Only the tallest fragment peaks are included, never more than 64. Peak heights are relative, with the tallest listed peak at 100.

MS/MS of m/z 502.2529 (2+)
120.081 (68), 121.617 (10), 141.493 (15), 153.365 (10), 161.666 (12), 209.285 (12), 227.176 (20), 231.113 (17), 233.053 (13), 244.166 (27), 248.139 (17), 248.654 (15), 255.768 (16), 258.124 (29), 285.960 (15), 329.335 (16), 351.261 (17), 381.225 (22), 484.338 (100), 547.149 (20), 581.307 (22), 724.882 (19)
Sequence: QFFAEHPK [90%]
Modifications: none
Chemical formula: C48H66N12O12
Mass error: -1.1 ppm
Intensity explained: 36%
Cleavages seen: 3 of 7
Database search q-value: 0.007
Peak assignments: 120.08 Imm-F | 244.17 y2 | 248.14 a2 | 258.12 b2-H2O | 381.23 y3 | 581.31 y5

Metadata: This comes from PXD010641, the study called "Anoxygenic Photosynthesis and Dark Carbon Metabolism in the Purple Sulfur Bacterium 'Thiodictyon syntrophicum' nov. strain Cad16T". Source organism: Candidatus Thiodictyon syntrophicum str. Cad16. Sample details: strain: Cad16T; genome: GCA_002813775.1; material: cells from in situ dialysis bag culture; medium: autotrophic Pfennig's medium II; setting: Lake Cadagno chemocline, in situ. Digestion of the proteins employed trypsin. Instrument = Q Exactive; fragmentation = HCD.